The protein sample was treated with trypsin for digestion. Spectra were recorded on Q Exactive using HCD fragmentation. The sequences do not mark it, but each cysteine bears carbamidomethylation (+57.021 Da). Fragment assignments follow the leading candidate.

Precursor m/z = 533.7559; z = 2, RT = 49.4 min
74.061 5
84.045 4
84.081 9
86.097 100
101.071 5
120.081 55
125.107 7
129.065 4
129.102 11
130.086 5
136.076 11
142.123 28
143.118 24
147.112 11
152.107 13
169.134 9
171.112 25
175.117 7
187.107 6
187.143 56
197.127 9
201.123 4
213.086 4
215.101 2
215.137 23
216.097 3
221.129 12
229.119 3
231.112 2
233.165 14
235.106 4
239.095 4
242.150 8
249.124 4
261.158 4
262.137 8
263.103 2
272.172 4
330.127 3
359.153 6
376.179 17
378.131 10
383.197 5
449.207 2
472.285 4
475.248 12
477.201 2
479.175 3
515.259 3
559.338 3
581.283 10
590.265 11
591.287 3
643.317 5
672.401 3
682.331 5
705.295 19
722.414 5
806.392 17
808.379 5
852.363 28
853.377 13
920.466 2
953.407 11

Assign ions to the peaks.
86.097: Imm-L/I | 187.143: a_2 | 120.081: Imm-F | 852.363: y_7 | 215.137: b_2 | 705.295: y_6 | 376.179: y_3 | 475.248: y_4 | 129.102: y_1-H2O | 590.265: y_5 | 147.112: y_1 | 953.407: y_8 | 197.127: b_2-H2O | 84.081: Imm-K-NH3 | 262.137: y_2 | 187.107: DV-CO internal | 359.153: y_3-NH3 | 74.061: Imm-T | 130.086: y_1-NH3 | 330.127: DDV internal | 229.119: y_4-H2O(2+) | 479.175: TFDD internal | 215.101: DV internal

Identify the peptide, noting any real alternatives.
1. LTFDDVNDK, confident

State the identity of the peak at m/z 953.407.
m/z 953.407 is due to y_8, that is, the last 8 residues (TFDDVNDK), charge 1+.